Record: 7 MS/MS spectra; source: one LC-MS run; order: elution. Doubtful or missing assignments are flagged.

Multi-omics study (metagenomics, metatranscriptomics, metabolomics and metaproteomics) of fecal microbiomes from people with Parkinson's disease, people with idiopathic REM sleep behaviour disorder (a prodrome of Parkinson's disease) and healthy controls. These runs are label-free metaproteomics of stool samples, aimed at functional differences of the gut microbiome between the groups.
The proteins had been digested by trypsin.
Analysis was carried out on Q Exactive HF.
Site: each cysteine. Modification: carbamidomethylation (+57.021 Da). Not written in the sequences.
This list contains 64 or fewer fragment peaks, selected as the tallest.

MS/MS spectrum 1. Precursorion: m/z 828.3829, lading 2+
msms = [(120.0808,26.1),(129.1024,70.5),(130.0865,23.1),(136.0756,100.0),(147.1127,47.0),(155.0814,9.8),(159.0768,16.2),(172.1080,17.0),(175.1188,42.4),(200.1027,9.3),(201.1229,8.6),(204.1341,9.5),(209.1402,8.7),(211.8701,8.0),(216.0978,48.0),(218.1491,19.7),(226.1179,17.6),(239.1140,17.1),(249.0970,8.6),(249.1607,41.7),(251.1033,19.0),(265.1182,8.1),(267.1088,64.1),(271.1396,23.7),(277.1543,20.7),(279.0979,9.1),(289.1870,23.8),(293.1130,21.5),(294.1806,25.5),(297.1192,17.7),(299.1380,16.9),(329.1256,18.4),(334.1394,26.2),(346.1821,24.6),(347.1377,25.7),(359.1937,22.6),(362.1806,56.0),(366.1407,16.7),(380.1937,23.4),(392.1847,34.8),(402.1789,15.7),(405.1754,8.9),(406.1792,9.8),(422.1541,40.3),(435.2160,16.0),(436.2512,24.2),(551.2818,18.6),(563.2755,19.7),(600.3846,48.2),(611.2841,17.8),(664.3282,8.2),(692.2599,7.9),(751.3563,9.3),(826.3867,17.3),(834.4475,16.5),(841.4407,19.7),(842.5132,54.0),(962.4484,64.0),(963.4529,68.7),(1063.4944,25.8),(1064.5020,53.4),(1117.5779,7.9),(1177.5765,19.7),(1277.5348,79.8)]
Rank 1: SAGMMITPNSTGAGGSSK at M+2
Certainty: very high
Lower-ranked matches: -
Modified residues: none; Order not shown by the fragments: S1-A2, M5-I6, P8-N9, G12-A13, G14-S17
Fragment ions: 129.10: y1-H2O | 130.09: y1-NH3 | 147.11: y1 | 159.08: b2 | 216.10: b3 | 329.13: b4-H2O | 347.14: b4 | 435.22: y5 | 563.28: y7 | 664.33: y8 | 751.36: y9 | 962.45: y11 | 963.45: y11 isotope | 1063.49: y12 | 1064.50: y12 isotope

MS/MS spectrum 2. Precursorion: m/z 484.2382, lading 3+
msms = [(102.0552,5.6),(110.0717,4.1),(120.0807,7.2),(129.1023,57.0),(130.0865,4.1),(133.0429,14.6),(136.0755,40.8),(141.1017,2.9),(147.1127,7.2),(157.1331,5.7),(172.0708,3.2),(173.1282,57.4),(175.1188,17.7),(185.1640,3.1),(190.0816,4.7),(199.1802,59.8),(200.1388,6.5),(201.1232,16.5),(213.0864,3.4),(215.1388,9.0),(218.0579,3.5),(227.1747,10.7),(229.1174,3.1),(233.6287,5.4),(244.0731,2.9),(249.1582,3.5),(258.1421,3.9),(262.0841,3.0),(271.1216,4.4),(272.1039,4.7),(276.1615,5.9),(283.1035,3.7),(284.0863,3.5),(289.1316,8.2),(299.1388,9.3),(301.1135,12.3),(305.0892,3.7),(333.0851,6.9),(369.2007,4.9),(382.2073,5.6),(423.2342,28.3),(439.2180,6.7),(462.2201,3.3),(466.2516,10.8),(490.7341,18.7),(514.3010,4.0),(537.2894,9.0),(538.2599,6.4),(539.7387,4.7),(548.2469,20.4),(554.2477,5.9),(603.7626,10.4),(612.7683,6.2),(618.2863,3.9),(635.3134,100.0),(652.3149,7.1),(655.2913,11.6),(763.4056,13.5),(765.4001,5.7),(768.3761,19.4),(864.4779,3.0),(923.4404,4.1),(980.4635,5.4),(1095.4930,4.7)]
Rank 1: LLEN(deam)GCKPDFTR
Certainty: very high
Lower-ranked matches: -
Modified residues: deamidation on N4; Precursor mass error: +0.4 ppm; Order not shown by the fragments: F10-T11
Fragment ions: 102.06: immonium E | 120.08: immonium F | 133.04: immonium C(cam) | 175.12: y1 | 199.18: a2 | 213.09: internal PD | 218.06: internal GC | 227.17: b2 | 289.13: internal CK | 333.09: internal N(deam)GC | 382.21: y6++ | 423.23: y3 | 462.22: y7++ | 490.73: y8++ | 538.26: y4 | 539.74: y9-NH3++ | 548.25: y9++ | 603.76: y10-H2O++ | 612.77: y10++ | 618.29: y5-NH3 | 635.31: y5 | 763.41: y6 | 923.44: y7 | 980.46: y8 | 1095.49: y9

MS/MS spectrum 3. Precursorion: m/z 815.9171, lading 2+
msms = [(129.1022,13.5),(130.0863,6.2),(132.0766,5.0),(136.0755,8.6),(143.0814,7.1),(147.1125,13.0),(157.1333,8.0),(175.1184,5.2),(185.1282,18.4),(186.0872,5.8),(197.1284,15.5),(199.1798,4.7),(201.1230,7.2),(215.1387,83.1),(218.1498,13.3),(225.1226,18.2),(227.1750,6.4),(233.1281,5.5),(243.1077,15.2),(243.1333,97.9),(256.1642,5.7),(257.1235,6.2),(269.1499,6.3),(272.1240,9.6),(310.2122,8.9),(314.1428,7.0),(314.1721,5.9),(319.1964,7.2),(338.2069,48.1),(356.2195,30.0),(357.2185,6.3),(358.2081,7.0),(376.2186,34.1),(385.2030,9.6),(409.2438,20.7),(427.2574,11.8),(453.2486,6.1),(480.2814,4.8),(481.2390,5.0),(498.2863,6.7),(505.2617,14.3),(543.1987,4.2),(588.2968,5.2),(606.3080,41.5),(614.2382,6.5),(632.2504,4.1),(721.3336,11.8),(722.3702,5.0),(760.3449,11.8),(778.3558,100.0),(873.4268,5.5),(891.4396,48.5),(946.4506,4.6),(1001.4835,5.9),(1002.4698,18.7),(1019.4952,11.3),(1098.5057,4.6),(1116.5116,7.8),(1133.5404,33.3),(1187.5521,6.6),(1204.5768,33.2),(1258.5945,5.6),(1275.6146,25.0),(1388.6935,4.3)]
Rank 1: none found

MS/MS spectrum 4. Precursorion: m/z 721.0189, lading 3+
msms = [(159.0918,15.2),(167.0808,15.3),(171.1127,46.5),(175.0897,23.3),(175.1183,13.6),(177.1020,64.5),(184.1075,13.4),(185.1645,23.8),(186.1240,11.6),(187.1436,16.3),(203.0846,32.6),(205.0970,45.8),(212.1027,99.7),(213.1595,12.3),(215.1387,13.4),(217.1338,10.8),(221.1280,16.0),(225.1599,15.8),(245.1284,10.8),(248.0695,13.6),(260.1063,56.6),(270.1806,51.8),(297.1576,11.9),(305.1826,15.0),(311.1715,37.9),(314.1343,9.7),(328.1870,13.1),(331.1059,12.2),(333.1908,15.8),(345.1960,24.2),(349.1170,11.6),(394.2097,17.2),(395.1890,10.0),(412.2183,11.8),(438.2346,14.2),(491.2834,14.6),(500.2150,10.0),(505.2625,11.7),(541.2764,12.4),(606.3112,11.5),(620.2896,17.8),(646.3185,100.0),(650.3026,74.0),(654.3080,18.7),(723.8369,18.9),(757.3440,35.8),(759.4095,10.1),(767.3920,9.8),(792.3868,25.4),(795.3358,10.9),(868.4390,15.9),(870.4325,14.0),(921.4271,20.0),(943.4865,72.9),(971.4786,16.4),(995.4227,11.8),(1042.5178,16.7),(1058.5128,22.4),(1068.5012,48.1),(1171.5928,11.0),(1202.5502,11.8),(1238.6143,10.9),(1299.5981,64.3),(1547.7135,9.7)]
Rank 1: GFVPNVTFPCATIHDS(fo)VSGK
Certainty: low
Lower-ranked matches: GFVPNVTFPCATIHDSVS(fo)GK (low)
The peaks do not settle the modification site.
Fragment ions (best match): 177.10: a2 | 186.12: y2-H2O | 205.10: b2 | 311.17: internal VPN | 412.22: internal PNVT | 505.26: y5 | 620.29: y6 | 650.30: y12++ | 723.84: y13++ | 757.34: y7 | 870.43: y8 | 971.48: y9 | 1042.52: y10 | 1202.55: y11 | 1299.60: y12 | 1547.71: y14

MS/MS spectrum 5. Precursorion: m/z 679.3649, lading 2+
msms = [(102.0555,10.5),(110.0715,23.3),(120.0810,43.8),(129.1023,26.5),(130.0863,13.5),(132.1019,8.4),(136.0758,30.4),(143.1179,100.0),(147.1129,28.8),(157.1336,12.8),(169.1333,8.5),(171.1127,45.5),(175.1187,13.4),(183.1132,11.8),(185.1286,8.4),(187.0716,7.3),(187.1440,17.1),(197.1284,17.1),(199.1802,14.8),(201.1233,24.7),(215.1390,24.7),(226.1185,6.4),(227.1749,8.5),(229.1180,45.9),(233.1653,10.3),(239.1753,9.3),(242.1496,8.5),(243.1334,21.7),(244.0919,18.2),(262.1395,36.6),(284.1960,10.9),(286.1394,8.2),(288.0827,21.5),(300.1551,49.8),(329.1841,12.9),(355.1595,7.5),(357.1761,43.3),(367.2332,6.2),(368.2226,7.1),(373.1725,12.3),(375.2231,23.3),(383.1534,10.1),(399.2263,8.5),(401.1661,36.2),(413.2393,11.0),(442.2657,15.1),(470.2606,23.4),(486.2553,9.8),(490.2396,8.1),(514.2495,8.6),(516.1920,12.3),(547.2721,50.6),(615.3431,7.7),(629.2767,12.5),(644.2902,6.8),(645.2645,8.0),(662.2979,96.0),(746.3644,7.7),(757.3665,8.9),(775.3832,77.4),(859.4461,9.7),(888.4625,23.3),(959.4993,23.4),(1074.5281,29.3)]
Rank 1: GIIDAILDGS(fo)IDK
Certainty: high
Lower-ranked matches: -
Modified residues: formylation on S10; Precursor mass error: +1.2 ppm; Order not shown by the fragments: G1-I2, G9-S10
Fragment ions: 129.10: y1-H2O | 130.09: y1-NH3 | 143.12: a2 | 147.11: y1 | 157.13: internal AI-CO | 171.11: b2 | 185.13: internal AI | 187.07: internal DA | 199.18: internal II-CO | 201.12: internal ID-CO | 227.17: internal II | 229.12: internal ID | 262.14: y2 | 284.20: b3 | 286.14: internal LDG | 288.08: internal DGS(fo) | 300.16: internal IDA | 375.22: y3 | 399.23: b4 | 401.17: internal LDGS(fo) | 413.24: internal IIDA | 442.27: a5 | 470.26: b5 | 547.27: y5 | 644.29: y6-H2O | 662.30: y6 | 757.37: y7-H2O | 775.38: y7 | 888.46: y8 | 959.50: y9 | 1074.53: y10

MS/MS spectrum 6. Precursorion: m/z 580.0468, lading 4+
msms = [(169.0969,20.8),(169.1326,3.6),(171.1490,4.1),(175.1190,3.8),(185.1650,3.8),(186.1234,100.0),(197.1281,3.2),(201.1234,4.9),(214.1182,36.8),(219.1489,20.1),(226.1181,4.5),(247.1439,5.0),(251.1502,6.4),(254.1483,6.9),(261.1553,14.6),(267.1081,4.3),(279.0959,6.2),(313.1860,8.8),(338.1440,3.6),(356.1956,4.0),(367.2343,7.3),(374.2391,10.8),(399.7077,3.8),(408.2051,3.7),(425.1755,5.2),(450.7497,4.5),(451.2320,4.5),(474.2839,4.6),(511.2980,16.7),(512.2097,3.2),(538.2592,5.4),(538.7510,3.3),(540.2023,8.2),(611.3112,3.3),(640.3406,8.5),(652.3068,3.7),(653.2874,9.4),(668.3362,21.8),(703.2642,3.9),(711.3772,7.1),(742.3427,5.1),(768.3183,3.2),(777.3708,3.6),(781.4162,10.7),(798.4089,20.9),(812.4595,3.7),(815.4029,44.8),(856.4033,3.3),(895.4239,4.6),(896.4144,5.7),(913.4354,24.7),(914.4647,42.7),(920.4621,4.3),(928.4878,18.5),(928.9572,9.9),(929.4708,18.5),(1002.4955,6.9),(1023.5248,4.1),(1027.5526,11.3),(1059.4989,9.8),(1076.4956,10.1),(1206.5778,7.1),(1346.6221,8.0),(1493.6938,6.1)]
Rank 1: NVVFGIRPEDIYDSAEHLNK at M+1
Certainty: very high
Lower-ranked matches: -
Modified residues: none; Order not shown by the fragments: N1-V2, G5-I11, N19-K20
Fragment ions: 186.12: a2 | 214.12: b2 | 219.15: internal VF-CO | 247.14: internal VF | 251.15: internal HL | 261.16: y2 | 267.11: internal EH | 279.10: internal YD | 313.19: b3 | 338.14: internal AEH | 356.20: y6++ | 374.24: y3 | 399.71: y7++ | 425.18: internal SAEH | 451.23: internal AEHL | 474.28: internal FGIR | 511.30: y4 | 538.75: y9++ | 640.34: y5 | 711.38: y6 | 798.41: y7 | 895.42: y8-H2O | 896.41: y8-NH3 | 913.44: y8 | 928.96: y16++ | 1002.50: y17++ | 1076.50: y9

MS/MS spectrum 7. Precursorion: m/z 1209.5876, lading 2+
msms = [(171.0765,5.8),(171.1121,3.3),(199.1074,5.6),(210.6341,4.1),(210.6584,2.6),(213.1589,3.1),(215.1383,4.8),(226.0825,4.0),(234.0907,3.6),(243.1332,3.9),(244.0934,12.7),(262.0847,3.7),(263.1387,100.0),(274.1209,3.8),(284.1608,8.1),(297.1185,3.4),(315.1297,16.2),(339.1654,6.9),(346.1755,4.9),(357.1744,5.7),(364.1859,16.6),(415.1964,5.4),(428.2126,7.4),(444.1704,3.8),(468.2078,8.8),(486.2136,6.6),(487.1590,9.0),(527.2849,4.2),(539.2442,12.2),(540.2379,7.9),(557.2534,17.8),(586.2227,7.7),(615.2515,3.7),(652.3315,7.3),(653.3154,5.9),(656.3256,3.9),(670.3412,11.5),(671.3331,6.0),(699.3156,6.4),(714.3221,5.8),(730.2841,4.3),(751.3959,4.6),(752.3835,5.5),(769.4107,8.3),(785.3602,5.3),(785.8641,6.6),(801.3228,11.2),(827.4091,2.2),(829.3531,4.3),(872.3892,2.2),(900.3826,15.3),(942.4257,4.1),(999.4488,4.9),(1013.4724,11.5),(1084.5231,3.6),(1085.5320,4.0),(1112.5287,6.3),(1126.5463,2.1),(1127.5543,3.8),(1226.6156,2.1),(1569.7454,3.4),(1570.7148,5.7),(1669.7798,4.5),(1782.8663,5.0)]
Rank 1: EINEALVADKPNCDVIICTPF
Certainty: high
Lower-ranked matches: -
Modified residues: only the fixed ones; Precursor mass error: -0.0 ppm; Order not shown by the fragments: E1-I2, A8-D14, V15-C18, P20-F21
Fragment ions: 171.11: internal VA | 199.11: internal TP | 213.16: internal LV | 215.14: a2 | 226.08: internal NE-H2O | 234.09: internal CT-CO | 243.13: b2 | 244.09: internal NE | 262.08: internal CT | 263.14: y2 | 274.12: internal IC | 297.12: internal NEA-H2O | 315.13: internal NEA | 339.17: b3-H2O | 346.18: y3-H2O | 357.17: b3 | 364.19: y3 | 428.21: internal INEA | 468.21: b4-H2O | 486.21: b4 | 487.16: internal PNCD | 539.24: b5-H2O | 540.24: b5-NH3 | 557.25: b5 | 652.33: b6-H2O | 653.32: b6-NH3 | 670.34: b6 | 699.32: internal PNCDVI | 751.40: b7-H2O | 752.38: b7-NH3 | 769.41: b7 | 785.36: b14++ | 785.86: b14++ isotope | 1569.75: b14